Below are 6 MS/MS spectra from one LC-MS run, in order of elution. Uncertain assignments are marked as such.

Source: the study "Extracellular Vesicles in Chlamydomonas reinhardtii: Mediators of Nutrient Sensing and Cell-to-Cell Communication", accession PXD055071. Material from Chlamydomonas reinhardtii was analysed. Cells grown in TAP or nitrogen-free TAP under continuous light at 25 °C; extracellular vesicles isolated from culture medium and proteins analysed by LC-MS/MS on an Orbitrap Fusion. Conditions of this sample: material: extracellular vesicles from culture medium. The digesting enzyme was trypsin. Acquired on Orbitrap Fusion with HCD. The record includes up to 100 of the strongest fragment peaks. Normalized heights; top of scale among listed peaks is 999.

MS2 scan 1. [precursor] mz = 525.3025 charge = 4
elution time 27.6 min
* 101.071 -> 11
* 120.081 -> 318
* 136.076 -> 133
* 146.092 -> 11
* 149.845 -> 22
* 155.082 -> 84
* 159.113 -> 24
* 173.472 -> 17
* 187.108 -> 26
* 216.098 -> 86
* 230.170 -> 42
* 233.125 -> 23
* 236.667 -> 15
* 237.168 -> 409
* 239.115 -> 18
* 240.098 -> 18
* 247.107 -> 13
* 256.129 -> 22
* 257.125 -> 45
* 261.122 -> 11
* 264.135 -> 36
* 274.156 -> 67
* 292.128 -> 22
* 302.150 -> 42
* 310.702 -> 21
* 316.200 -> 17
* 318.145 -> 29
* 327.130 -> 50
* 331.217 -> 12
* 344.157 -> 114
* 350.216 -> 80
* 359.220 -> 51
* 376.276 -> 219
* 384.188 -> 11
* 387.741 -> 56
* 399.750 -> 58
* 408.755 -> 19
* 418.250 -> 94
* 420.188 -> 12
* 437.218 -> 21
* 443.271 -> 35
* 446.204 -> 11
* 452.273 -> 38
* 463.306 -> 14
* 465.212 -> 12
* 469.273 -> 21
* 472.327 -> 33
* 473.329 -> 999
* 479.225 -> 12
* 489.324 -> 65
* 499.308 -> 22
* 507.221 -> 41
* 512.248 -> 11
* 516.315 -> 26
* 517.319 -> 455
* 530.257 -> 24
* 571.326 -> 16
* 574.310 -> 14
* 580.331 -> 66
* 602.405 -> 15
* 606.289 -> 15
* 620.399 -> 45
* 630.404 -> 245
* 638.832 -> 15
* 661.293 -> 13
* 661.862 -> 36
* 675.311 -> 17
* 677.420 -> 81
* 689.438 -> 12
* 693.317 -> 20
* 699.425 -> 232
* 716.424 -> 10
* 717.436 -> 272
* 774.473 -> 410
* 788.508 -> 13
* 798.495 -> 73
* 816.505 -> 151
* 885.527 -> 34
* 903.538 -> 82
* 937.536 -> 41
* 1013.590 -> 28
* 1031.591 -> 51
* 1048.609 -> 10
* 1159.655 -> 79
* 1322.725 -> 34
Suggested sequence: [+229.1629]-TSVISVSQQYPGFPK[+229.1629] isolated at M+2
Probability correct: 0.99
Next best: -
Peak identities:
376.28	y1
473.33	y2
237.17	y2++
620.40	y3
310.70	y3++
677.42	y4
774.47	y5
387.74	y5++
937.54	y6
469.27	y6++
331.22	b1
418.25	b2
517.32	b3
630.40	b4
717.44	b5
816.51	b6
903.54	b7
1031.59	b8
1159.66	b9
1322.73	b10
499.31	b3-H2O
699.43	b5-H2O
798.50	b6-H2O
885.53	b7-H2O
1013.59	b8-H2O
489.32	a3
602.41	a4
689.44	a5
788.51	a6
155.08	internal-PG
159.11	internal-SV-CO
187.11	internal-SV
216.10	internal-SQ
257.13	internal-QQ
261.12	internal-YP
264.14	internal-QY-CO
292.13	internal-QY
302.15	internal-PGF
318.15	internal-YPG
344.16	internal-SQQ
420.19	internal-QQY
446.20	internal-QYPG
465.21	internal-YPGF
507.22	internal-SQQY
101.07	imm(Q)
120.08	imm(F)
136.08	imm(Y)
230.17	whole tag

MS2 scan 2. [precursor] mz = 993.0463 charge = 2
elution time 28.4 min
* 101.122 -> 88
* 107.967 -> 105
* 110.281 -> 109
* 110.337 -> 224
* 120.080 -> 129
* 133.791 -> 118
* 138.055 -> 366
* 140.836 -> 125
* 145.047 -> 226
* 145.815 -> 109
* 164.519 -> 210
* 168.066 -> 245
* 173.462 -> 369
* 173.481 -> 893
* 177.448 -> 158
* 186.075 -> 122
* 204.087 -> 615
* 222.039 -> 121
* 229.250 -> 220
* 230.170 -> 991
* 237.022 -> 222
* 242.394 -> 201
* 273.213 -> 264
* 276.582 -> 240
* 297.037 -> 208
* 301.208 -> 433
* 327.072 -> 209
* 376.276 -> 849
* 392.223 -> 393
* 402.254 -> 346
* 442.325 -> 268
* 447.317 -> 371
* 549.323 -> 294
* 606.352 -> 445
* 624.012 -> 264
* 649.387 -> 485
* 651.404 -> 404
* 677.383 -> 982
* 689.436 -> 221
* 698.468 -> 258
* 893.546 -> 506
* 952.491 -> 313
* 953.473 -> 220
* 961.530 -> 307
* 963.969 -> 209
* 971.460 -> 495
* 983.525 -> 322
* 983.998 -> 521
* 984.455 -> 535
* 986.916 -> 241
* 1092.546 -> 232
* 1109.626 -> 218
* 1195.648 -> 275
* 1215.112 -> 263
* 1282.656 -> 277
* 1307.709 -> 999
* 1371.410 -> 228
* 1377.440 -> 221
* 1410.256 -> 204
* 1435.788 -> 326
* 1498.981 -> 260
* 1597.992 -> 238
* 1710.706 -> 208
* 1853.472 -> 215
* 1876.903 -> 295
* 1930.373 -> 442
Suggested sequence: [+229.1629]-ATFGAPTTDELGFAK[+229.1629] isolated at M+1
Probability correct: 0.99
Next best: -
Peak identities:
376.28	y1
447.32	y2
651.40	y4
893.55	y6
1109.63	y8
1307.71	y10
1435.79	y12
301.21	b1
402.25	b2
549.32	b3
606.35	b4
677.38	b5
273.21	a1
649.39	a5
983.53	parent-H2O++
120.08	imm(F)
230.17	whole tag

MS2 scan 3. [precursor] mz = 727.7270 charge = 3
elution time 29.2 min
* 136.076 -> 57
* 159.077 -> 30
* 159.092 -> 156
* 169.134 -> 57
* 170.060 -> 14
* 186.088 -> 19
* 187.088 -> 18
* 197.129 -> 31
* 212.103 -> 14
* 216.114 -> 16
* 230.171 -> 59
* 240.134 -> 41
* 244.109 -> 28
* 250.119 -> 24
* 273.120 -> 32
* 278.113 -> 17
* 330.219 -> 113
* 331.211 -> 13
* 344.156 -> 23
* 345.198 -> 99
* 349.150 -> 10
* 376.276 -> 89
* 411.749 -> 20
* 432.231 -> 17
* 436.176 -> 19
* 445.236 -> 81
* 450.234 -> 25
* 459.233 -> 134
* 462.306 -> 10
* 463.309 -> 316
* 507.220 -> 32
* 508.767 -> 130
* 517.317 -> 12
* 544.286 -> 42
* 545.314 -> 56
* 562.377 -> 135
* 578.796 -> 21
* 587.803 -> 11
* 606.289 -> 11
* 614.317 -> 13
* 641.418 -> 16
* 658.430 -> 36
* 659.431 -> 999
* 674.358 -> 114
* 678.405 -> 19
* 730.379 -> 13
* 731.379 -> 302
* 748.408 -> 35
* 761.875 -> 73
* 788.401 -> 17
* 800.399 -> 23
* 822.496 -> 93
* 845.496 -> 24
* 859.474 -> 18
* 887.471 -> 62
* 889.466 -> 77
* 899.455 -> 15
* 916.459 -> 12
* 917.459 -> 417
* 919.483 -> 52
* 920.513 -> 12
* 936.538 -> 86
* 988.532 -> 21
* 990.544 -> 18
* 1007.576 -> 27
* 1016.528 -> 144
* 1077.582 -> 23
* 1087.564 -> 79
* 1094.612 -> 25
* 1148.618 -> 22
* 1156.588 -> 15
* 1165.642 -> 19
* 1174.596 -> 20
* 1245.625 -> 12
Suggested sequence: [+229.1629]-N[+0.9840]SIEGWVASANYPVSK[+229.1629]
Probability correct: 0.99
Next best: -
Peak identities:
376.28	y1
463.31	y2
562.38	y3
659.43	y4
330.22	y4++
822.50	y5
411.75	y5++
936.54	y6
1007.58	y7
1094.61	y8
1165.64	y9
345.20	b1
432.23	b2
545.31	b3
674.36	b4
731.38	b5
917.46	b6
1016.53	b7
1087.56	b8
1174.60	b9
1245.63	b10
641.42	y4-H2O
990.54	y7-NH3
1077.58	y8-NH3
1148.62	y9-NH3
899.46	b6-H2O
1156.59	b9-H2O
517.32	a3
889.47	a6
988.53	a7
159.08	internal-AS
169.13	internal-PV-CO
186.09	internal-AN
197.13	internal-PV
216.11	internal-GW-CO
244.11	internal-GW
250.12	internal-NY-CO
273.12	internal-SAN
278.11	internal-NY
344.16	internal-ASAN
349.15	internal-ANY
136.08	imm(Y)
159.09	imm(W)
230.17	whole tag

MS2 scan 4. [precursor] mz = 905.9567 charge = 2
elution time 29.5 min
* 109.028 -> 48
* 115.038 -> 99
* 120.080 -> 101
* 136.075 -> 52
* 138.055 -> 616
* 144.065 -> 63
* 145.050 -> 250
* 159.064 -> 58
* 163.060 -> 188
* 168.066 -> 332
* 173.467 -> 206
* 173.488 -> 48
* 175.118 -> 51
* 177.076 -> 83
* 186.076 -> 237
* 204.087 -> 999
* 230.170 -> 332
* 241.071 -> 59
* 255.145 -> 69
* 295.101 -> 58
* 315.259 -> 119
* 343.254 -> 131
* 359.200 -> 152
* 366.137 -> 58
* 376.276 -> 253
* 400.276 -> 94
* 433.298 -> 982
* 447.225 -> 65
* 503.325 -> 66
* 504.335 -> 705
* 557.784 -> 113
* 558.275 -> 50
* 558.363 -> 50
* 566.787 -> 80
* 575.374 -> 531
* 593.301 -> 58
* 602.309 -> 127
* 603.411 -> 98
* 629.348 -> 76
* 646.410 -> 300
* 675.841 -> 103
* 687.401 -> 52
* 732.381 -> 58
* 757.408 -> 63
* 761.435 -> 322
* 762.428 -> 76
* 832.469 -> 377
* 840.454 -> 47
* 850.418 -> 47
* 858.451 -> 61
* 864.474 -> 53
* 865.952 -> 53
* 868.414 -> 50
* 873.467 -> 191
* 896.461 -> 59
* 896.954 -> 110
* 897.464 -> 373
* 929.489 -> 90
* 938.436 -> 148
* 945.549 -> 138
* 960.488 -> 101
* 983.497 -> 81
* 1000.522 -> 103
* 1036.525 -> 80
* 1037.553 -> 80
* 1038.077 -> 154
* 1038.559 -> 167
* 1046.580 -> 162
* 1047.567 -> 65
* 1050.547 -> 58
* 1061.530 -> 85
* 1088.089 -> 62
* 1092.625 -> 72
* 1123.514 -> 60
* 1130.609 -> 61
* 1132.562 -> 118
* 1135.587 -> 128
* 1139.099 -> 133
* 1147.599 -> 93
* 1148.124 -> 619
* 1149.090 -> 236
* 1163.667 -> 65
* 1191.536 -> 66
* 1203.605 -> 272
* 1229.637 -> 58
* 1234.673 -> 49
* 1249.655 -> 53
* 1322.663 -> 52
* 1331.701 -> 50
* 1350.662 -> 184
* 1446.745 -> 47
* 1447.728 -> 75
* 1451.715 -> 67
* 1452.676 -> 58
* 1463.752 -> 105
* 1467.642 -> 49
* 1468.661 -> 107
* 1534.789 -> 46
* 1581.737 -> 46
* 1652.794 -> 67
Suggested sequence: [+229.1629]-LGWTADYVMAN[+0.9840]SPR
Probability correct: 0.65
Next best: -
Peak identities:
175.12	y1
359.20	y3
938.44	y8
1468.66	y13
343.25	b1
400.28	b2
687.40	b4
873.47	b6
1036.53	b7
1135.59	b8
1452.68	b11
255.15	y2-NH3
315.26	a1
558.36	a3
896.95	parent-H2O++
136.08	imm(Y)
230.17	whole tag

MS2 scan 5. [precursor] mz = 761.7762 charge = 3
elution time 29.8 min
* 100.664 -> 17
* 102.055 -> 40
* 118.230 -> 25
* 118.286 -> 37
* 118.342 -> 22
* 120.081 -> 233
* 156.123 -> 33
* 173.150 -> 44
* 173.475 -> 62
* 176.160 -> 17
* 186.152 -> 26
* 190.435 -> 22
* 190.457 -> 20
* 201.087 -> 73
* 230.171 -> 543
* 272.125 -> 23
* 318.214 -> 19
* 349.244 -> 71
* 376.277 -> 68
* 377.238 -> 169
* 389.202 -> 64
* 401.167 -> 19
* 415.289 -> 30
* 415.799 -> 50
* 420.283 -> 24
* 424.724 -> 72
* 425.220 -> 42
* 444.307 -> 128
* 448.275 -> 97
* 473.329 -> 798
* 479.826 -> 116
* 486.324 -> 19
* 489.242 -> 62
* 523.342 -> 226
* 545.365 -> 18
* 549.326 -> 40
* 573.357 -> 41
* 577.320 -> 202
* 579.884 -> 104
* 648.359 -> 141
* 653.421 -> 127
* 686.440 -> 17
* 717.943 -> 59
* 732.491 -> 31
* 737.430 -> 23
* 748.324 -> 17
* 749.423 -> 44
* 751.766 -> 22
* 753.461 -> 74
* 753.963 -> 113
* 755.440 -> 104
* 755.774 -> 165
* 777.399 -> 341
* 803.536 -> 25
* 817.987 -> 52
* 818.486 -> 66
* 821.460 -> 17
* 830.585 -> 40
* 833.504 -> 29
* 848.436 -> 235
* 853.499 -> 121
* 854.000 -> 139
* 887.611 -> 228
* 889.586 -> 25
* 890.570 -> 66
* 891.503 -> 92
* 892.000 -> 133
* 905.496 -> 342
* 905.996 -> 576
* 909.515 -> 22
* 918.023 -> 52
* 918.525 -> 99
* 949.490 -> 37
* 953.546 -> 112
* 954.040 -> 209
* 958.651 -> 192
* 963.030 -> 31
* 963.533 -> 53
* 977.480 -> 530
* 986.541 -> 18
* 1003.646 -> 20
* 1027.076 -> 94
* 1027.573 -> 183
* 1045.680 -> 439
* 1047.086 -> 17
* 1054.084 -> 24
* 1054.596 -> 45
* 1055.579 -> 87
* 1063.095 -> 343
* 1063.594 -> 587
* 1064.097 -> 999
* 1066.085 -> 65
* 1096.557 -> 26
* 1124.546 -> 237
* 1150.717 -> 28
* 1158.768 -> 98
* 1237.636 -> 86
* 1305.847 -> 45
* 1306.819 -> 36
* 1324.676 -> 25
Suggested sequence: [+229.1629]-FAEAEAEFISAGK[+229.1629]PK[+229.1629] isolated at M+1
Probability correct: 0.99
Next best: -
Peak identities:
376.28	y1
473.33	y2
830.59	y3
415.80	y3++
887.61	y4
444.31	y4++
958.65	y5
479.83	y5++
1045.68	y6
523.34	y6++
1158.77	y7
579.88	y7++
1305.85	y8
653.42	y8++
717.94	y9++
753.46	y10++
817.99	y11++
853.50	y12++
918.02	y13++
953.55	y14++
377.24	b1
448.28	b2
577.32	b3
648.36	b4
777.40	b5
848.44	b6
977.48	b7
1124.55	b8
1237.64	b9
1324.68	b10
905.50	b13++
909.52	y13-NH3++
349.24	a1
420.28	a2
549.33	a3
949.49	a7
1096.56	a8
755.44	parent-H2O+++
755.77	parent-NH3+++
201.09	internal-AE
272.13	internal-AEA
401.17	internal-AEAE
415.29	internal-GK[+229.1629]
486.32	internal-AGK[+229.1629]
573.36	internal-SAGK[+229.1629]
102.06	imm(E)
120.08	imm(F)
230.17	whole tag
753.96	y10++ M+1
818.49	y11++ M+1
854.00	y12++ M+1
906.00	b13++ M+1
918.53	y13++ M+1
954.04	y14++ M+1

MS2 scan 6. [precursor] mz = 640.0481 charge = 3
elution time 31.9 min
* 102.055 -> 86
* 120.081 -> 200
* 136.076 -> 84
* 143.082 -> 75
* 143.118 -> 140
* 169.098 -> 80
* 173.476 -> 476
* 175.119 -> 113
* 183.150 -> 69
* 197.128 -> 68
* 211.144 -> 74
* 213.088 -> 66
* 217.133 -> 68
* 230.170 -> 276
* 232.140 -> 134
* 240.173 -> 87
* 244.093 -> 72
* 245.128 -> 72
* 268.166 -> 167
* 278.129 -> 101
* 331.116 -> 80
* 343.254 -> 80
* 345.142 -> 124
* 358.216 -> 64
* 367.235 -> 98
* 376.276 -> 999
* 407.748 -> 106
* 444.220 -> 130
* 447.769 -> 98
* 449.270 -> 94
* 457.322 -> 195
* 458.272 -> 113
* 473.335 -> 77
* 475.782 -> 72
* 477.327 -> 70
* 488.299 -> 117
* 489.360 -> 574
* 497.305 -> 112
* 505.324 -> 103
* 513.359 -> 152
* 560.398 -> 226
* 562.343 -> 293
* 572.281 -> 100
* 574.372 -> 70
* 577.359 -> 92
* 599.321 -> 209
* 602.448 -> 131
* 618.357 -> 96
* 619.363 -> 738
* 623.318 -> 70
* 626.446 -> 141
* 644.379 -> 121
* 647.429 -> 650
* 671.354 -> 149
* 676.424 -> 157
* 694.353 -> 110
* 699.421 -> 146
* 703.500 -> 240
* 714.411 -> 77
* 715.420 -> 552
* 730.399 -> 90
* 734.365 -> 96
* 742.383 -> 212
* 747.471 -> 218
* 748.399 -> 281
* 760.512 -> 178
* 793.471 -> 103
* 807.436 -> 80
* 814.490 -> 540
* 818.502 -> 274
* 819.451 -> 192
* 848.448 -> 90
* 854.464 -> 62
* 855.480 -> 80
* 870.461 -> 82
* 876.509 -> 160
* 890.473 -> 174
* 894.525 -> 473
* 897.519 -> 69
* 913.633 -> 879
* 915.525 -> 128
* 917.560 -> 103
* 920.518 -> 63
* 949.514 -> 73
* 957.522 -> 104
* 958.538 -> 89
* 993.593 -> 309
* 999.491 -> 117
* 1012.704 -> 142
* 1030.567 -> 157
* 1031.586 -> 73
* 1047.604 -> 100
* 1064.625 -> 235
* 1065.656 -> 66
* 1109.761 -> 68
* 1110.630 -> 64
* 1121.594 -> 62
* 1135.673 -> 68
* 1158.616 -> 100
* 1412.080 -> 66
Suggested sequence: [+229.1629]-ALETAVTN[+0.9840]QLSAIK[+229.1629]
Probability correct: 0.85
Next best: -
Peak identities:
376.28	y1
489.36	y2
560.40	y3
647.43	y4
760.51	y5
644.38	b4
715.42	b5
814.49	b6
1030.57	b8
1158.62	b9
897.52	b7-H2O
345.14	internal-TN[+0.9840]Q
102.06	imm(E)
230.17	whole tag